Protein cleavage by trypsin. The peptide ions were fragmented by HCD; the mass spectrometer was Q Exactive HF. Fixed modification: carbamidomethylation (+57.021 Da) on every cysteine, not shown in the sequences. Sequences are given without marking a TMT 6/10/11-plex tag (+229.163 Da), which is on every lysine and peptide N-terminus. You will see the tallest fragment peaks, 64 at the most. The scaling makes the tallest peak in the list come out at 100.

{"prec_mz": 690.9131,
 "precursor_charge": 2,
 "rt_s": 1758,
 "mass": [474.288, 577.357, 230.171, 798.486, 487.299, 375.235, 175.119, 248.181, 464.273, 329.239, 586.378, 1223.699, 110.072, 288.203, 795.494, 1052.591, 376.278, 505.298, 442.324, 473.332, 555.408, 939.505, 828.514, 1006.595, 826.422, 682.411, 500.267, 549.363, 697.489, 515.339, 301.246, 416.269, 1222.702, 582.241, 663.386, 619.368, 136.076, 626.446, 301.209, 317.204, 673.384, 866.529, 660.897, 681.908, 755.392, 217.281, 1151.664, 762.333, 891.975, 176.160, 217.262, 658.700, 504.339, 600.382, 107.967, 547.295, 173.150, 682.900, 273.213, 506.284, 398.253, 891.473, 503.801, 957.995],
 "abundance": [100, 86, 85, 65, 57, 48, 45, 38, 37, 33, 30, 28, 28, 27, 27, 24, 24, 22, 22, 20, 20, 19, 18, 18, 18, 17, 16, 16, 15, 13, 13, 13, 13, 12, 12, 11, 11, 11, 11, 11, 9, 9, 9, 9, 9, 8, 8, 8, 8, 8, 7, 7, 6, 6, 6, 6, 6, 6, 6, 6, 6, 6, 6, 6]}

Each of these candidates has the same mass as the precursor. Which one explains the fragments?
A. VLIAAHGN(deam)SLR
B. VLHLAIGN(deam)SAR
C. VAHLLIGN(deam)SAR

Choice A, VLIAAHGN(deam)SLR. Ion types: b and y; matched: 14 for A, 5 for B and 3 for C.

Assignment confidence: 0.99
Explained peaks:
230.171	whole tag
375.235	y3
175.119	y1
329.239	b1
110.072	imm. H
288.203	y2
1052.591	y10
442.324	b2
555.408	b3
939.505	y9
1006.595	b8
826.422	y8
682.411	prec-NH3 2+
697.489	b5
301.246	a1
626.446	b4
681.908	prec-H2O 2+
755.392	y7
503.801	b8 2+